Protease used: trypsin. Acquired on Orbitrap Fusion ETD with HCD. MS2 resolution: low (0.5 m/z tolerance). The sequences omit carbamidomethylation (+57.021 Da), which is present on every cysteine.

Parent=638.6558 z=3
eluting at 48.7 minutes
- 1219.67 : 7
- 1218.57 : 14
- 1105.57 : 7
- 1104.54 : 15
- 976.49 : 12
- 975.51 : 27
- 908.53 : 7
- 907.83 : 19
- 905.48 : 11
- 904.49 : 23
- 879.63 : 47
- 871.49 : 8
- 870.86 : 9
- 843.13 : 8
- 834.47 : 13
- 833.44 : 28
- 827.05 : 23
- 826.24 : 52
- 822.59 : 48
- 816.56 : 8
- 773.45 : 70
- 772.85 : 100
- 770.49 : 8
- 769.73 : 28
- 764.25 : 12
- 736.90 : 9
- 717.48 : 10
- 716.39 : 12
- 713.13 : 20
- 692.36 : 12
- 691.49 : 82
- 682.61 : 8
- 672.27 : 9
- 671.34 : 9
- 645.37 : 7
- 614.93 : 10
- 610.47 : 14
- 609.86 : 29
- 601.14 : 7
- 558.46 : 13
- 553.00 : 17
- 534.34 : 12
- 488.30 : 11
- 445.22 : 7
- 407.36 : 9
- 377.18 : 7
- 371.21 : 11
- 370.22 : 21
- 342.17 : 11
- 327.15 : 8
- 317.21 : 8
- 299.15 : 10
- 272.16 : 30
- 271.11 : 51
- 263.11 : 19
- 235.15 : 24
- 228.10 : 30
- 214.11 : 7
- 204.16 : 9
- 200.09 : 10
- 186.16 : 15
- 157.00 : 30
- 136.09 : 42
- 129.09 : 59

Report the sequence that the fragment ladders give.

The neutral mass of the precursor (m/z 638.6558, 3+) is 1912.946 Da.

Stepping through the y ions from the C-terminus, beginning from water plus a proton (19.018):
y2 272.16: +253.14 = possibly P + R (order not shown)
y3 371.21: +99.05 = V
y4 534.34: +163.13 = Y
y? 833.44: +299.10 = possibly L/I + W (order not shown)
y? 904.49: +71.05 = A
y? 975.51: +71.02 = A
y? 1104.54: +129.03 = E
y? 1218.57: +114.03 = N
Last y -> MH+ (whole peptide): 695.38 = a gap of unknown composition

From the N-terminus, the b series, with one proton (1.007) as its origin:
b? 157.00: +155.99 = possibly R, or G + V (order not shown)
b? 271.11: +114.11 = N
b? 370.22: +99.11 = V

Across the two ladders, b 370.22 to the complement of y 1218.57: 326.17 = perhaps Y + Y

So far the sequence reads <gap 155.99>NV<gap 326.17>NEAA<gap 299.10>YV<gap 253.14>, with masses in place of the unread parts.

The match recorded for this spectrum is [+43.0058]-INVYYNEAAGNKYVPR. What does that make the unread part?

[+43.0058]-I weighs 156.090, for the gap of 155.99.
YY weighs 326.127, for the gap of 326.17.
GNK weighs 299.159, for the gap of 299.10.
PR weighs 253.154, for the gap of 253.14.
Whole peptide: calculated 1912.943 Da, measured 1912.946.

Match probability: 0.85
Annotation: 129.09 [a1], 136.09 [imm Y], 157.00 [b1], 271.11 [b2], 272.16 [y2], 342.17 [a3], 370.22 [b3], 371.21 [y3], 488.30 [y9²⁺], 534.34 [y4], 553.00 [y10²⁺], 609.86 [y11²⁺], 645.37 [y5-NH3], 691.49 [y12²⁺], 772.85 [y13²⁺ or b13²⁺], 822.59 [y14²⁺], 833.44 [y7], 834.47 [y7 M+1], 879.63 [y15²⁺], 904.49 [y8], 905.48 [y8 M+1], 975.51 [y9], 976.49 [y9 M+1], 1104.54 [y10], 1105.57 [y10 M+1], 1218.57 [y11], 1219.67 [y11 M+1]